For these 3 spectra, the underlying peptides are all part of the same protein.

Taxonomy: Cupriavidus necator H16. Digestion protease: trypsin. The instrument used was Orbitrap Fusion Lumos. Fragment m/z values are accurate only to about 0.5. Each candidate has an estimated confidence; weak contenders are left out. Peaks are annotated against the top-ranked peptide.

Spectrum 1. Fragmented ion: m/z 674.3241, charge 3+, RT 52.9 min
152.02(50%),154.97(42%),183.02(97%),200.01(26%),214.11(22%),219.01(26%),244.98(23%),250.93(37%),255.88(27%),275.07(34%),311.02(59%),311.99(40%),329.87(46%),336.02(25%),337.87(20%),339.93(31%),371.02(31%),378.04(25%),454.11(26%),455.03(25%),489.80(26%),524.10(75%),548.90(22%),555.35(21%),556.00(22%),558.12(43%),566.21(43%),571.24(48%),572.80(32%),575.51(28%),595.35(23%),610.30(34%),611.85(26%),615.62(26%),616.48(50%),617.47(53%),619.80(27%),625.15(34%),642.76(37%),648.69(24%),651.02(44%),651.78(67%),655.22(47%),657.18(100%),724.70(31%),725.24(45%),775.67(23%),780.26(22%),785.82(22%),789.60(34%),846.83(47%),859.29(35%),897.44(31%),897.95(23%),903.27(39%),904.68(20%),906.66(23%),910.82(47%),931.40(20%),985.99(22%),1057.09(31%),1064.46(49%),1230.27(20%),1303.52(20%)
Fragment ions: y2 (275.07), y6 (617.47), y8 (859.29), y9^3+ (329.87), y11^2+ (566.21), y11^3+ (378.04), y12^2+ (615.62), y13^2+ (651.78), y14^2+ (725.24), y15^2+ (789.60), y16^2+ (846.83), y17^2+ (910.82), b5-H2O (555.35), b11-H2O^2+ (572.80)
Putative IDs:
  EAQDEFAVGSQNKAEAAQK, confident, 99%

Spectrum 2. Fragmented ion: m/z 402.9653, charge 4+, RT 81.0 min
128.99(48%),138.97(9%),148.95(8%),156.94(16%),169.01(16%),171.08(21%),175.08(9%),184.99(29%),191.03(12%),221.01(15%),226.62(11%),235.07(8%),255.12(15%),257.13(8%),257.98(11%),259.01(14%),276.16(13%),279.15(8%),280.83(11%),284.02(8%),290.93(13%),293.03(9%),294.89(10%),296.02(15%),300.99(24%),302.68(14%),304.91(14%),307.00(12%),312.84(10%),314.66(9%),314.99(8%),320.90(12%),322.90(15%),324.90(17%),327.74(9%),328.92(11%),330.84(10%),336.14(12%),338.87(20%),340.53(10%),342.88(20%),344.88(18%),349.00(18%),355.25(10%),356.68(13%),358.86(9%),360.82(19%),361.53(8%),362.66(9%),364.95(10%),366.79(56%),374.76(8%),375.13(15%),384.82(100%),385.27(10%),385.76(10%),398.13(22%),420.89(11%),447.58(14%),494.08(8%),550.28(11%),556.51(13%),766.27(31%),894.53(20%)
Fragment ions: y1 (175.08), y4 (550.28), y6 (766.27), y7 (894.53), y7^2+ (447.58), y13^3+ (494.08), b3 (300.99), b4 (398.13), y2-NH3 (257.13), b2-NH3 (169.01), b3-NH3 (284.02)
Putative IDs:
  KGDPVAFKTDEFVR, confident, 99%

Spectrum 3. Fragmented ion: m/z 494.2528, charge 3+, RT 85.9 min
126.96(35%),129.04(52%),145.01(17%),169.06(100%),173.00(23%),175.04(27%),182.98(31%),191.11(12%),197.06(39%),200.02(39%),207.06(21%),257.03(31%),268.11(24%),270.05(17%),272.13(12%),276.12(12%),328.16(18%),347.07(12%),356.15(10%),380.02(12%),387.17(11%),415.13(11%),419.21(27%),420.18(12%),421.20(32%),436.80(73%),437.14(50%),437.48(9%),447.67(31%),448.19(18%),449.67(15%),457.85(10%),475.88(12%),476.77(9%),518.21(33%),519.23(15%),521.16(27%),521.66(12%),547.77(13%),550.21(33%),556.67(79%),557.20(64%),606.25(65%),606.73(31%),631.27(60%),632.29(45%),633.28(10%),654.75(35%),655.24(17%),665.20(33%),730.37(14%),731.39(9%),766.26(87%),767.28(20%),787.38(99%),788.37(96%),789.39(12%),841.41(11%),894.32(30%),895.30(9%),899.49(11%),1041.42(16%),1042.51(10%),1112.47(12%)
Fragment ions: y1 (175.04), y3 (421.20), y4 (550.21), y5 (665.20), y6 (766.26), y7 (894.32), y7^2+ (447.67), y8 (1041.42), y8^2+ (521.16), y9 (1112.47), y9^2+ (556.67), y10^2+ (606.25), y11^2+ (654.75), y11^3+ (436.80), b2 (173.00), b3 (270.05), y9-H2O^2+ (547.77), a2 (145.01), y6 13C (767.28), y7 13C (895.30), y8 13C (1042.51)
Putative IDs:
  GDPVAFKTDEFVR, confident, 99%

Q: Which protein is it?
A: Acetyl-CoA acetyltransferase (phaA, P14611).

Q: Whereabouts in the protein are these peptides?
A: EAQDEFAVGSQNKAEAAQK (173-191), KGDPVAFKTDEFVR (208-221), GDPVAFKTDEFVR (209-221).

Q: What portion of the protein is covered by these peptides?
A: The peptides include 33 of the 393 residues of the protein (8%).